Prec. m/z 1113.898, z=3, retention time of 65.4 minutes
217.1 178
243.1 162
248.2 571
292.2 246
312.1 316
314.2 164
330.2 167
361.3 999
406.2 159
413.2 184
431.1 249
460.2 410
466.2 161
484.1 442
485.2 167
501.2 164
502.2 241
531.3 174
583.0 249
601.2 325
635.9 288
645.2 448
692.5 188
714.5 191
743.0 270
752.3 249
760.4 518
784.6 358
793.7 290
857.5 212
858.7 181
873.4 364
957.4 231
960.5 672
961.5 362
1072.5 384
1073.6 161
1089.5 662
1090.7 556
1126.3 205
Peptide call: DTITAVDKLDESLTTEYQNLESLDNAVLTK [99%]
Chemical formula: C143H235N35O56; Calculated monoisotopic mass: 3338.6617 Da; Intensity explained: 69%; Backbone bonds with an ion: 17 of 29; Taxon: Bacillus subtilis; Observed mass: 3338.672 Da
Peak assignments:
217.1 178 b2+
243.1 162 ?
248.2 571 y2+
292.2 246 ?
312.1 316 b3-H2O+
314.2 164 ?
330.2 167 b3+
361.3 999 y3+
406.2 159 ?
413.2 184 b4-H2O+
431.1 249 b4+
460.2 410 y4+
466.2 161 ?
484.1 442 b5-H2O+
485.2 167 b5-H2O+ M+1
501.2 164 ?
502.2 241 b5+
531.3 174 y5+
583.0 249 ?
601.2 325 b6+
635.9 288 ?
645.2 448 y6+
692.5 188 ?
714.5 191 ?
743.0 270 ?
752.3 249 b14++
760.4 518 y7+
784.6 358 ?
793.7 290 ?
857.5 212 ?
858.7 181 ?
873.4 364 y8+
957.4 231 b9+
960.5 672 y9+
961.5 362 y9+ M+1
1072.5 384 b10+
1073.6 161 b10+ M+1
1089.5 662 y10+
1090.7 556 ?
1126.3 205 b20++

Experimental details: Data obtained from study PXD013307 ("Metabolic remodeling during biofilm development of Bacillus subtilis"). Source species: Bacillus subtilis subsp. subtilis NCIB 3610 = ATCC 6051 = DSM 10. Peptides were produced with trypsin as the protease. Fragment ions were generated by HCD. MS2 resolution: low (0.5 m/z tolerance).